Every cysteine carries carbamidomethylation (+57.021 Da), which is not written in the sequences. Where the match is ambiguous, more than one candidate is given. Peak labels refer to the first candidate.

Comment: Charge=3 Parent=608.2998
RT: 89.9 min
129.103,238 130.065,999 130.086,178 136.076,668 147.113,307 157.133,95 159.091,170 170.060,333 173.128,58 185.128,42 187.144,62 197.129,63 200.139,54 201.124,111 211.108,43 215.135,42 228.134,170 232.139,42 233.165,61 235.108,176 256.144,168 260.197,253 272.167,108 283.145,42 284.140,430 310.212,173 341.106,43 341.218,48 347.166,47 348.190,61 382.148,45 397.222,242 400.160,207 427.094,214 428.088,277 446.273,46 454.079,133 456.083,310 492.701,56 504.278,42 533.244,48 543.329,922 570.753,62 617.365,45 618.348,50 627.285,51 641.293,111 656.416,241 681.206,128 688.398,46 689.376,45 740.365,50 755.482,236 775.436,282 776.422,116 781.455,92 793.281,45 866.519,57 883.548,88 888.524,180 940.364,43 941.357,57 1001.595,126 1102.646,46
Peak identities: -
Proposed peptides: no confident match
Measured neutral mass: 1821.878 Da

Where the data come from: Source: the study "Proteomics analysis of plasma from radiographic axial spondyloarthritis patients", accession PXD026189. The biological material was derived from Homo sapiens. The sample: material: depleted plasma; treatment: adalimumab; clinical group: axial spondyloarthritis, non-responder. Digest: trypsin. The mass spectrometer was Q Exactive HF.